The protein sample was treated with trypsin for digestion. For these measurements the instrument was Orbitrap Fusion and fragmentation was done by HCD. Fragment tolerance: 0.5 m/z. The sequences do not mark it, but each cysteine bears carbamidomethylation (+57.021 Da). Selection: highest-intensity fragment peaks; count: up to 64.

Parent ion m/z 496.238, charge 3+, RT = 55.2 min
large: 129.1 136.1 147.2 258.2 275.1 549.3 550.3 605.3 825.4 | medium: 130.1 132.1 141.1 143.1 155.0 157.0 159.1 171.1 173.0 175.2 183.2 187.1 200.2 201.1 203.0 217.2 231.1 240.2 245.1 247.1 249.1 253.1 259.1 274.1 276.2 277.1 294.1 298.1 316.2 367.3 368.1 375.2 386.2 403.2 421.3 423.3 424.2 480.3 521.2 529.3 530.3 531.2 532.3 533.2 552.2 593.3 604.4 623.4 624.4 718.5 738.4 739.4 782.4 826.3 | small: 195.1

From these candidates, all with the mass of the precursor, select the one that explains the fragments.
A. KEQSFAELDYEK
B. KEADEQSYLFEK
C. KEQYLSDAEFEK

C: KEQYLSDAEFEK.

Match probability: 0.99
Fragment ions: 129.1 y1-H2O, 136.1 immonium Y, 147.2 y1, 240.2 b2-H2O, 258.2 b2, 275.1 b4++, 276.2 y2, 375.2 b6++, 386.2 b3, 423.3 y3, 532.3 b4-NH3, 549.3 b4, 552.2 y4, 623.4 y5, 738.4 y6, 825.4 y7